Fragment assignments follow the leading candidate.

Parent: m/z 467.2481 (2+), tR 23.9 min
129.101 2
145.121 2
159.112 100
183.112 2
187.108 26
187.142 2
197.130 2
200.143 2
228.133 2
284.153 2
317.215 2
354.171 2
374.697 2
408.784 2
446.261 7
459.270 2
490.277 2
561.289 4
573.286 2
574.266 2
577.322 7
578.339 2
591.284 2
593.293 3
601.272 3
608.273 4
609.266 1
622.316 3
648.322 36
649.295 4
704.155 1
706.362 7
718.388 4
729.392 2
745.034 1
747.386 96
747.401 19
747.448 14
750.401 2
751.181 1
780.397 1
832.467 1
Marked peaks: 317.215 = y3 +GLK | 446.261 = y4 +E | 561.289 = y5 +D | 648.322 = y6 +S | 747.386 = y7 +V | 187.108 = b2 +SV | 129.101 = y1-H2O | 159.112 = a2
Ranked matches:
#1 SVVSDEGLK, almost certain, 99%
PTMs: none
Chemical formula: C39H68N10O16
Theoretical neutral mass: 932.4815 Da
Error: +0.2 ppm
Share of listed intensity explained: 71%
Backbone bonds with an ion: 5 of 8
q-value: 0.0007
Observed mass: 932.482 Da

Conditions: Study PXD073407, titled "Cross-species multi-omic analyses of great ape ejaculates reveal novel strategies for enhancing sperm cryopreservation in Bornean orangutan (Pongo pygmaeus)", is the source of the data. The study covers Pan troglodytes and Pongo pygmaeus. Recorded for this sample: material: sperm cells. Digestion was done with trypsin. The peptides were measured on Orbitrap Fusion.